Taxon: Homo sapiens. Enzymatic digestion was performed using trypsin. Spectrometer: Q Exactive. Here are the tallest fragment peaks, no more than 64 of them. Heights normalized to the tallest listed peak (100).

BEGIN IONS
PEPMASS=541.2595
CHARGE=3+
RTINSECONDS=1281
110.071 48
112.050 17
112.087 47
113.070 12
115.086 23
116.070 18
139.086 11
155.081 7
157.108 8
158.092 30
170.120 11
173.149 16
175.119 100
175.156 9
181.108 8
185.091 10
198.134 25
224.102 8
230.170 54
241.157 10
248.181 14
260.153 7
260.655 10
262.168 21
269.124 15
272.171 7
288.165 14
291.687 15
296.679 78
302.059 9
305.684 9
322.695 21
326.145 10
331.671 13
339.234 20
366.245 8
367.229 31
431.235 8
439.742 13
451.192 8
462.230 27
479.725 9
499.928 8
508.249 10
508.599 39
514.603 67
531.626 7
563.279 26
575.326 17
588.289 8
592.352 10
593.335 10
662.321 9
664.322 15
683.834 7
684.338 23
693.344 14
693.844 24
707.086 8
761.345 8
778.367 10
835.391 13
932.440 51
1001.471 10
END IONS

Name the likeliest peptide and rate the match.
#1 (+229.16)-HRS(+79.97)PGNTTTGER - near certain

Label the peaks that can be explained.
[(175.119, "y1+"), (462.230, "y4+"), (563.279, "y5+"), (664.322, "y6+"), (778.367, "y7+"), (835.391, "y8+"), (932.440, "y9+"), (367.229, "b1+"), (262.168, "b2++"), (479.725, "b6++"), (157.108, "y1-H2O+"), (158.092, "y1-NH3+"), (761.345, "y7-NH3+"), (1001.471, "y10-H3PO4+"), (592.352, "b3-H3PO4+"), (296.679, "b3-H3PO4++"), (339.234, "a1+"), (508.599, "parent-H3PO4+++"), (155.081, "int(PG)"), (269.124, "int(PGN)"), (110.071, "imm. H"), (112.087, "imm. R-NH3"), (230.170, "tag ion")]

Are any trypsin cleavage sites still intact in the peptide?
Missed cleavage count: 1; located after R2.